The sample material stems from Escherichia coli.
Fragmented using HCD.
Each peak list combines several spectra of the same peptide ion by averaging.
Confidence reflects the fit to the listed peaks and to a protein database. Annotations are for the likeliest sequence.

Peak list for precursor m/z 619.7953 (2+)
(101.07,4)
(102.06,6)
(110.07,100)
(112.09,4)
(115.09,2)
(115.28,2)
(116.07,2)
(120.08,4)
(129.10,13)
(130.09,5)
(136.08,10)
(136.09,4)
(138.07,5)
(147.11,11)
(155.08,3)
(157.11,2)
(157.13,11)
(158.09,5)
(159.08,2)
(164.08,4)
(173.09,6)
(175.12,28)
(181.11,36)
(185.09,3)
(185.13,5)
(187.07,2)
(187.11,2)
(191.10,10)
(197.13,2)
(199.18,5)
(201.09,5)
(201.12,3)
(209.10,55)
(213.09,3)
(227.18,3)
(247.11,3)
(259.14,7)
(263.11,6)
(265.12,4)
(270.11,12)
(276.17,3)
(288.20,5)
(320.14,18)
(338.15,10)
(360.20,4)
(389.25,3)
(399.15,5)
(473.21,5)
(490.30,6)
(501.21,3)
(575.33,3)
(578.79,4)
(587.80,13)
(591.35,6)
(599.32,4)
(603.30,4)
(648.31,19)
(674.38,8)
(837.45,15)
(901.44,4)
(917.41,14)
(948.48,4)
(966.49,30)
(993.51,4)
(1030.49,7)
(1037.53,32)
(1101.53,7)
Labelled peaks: [(110.07, "imm. H"), (209.10, "b2"), (181.11, "a2"), (1037.53, "y9-CH4SO"), (966.49, "y8-CH4SO"), (175.12, "y1"), (320.14, "b3-H2O"), (837.45, "y7-CH4SO"), (587.80, "p-CH4SO^2+"), (338.15, "b3"), (136.08, "imm. Y"), (674.38, "y6-CH4SO"), (1030.49, "y8"), (259.14, "y2-NH3"), (1101.53, "y9"), (102.06, "imm. E"), (490.30, "y4"), (591.35, "y5"), (173.09, "internal-AE-CO"), (201.09, "internal-AE"), (158.09, "y1-NH3"), (473.21, "b8-H2O^2+"), (901.44, "y7"), (112.09, "imm. R-NH3"), (501.21, "b4"), (389.25, "y3"), (276.17, "y2"), (157.11, "y1-H2O")]
Candidate peptides:
1) HAEYM[Oxidation]TTLTR 0.99
Mods: oxidation on M5
Formula: C52H83N15O18S
Intensity explained: 68%
Species: Escherichia coli
Order taken from the database: none